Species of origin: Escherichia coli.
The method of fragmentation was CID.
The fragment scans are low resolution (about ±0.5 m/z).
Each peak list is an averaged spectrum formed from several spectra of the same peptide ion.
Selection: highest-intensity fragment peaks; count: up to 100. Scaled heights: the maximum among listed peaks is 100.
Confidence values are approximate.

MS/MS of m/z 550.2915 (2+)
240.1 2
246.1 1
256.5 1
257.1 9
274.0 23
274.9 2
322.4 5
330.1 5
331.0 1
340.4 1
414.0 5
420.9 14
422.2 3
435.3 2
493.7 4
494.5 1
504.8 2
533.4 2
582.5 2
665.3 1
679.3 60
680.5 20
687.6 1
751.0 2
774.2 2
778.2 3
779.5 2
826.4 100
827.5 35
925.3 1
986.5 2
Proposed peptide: LC[Carbamidomethyl]FPFIFR
Confidence in the match: 99%
Other possibilities: none
Mods: carbamidomethylation on C2; Molecular formula: C55H78N12O10S; Share of listed intensity explained: 81%; Cleavages seen: 6 of 7; Protein: NADP-dependent malic enzyme (maeB, P76558); Protein positions: 322-329; Protein's organism: Escherichia coli; Order not shown by the fragments: F7-R8
Fragment ions: [(826.4, "y6"), (679.3, "y5"), (827.5, "y6 13C"), (274.0, "b2"), (420.9, "b3"), (257.1, "b2-NH3"), (414.0, "y6^2+"), (493.7, "y7^2+"), (778.2, "b6"), (582.5, "y4"), (665.3, "b5")]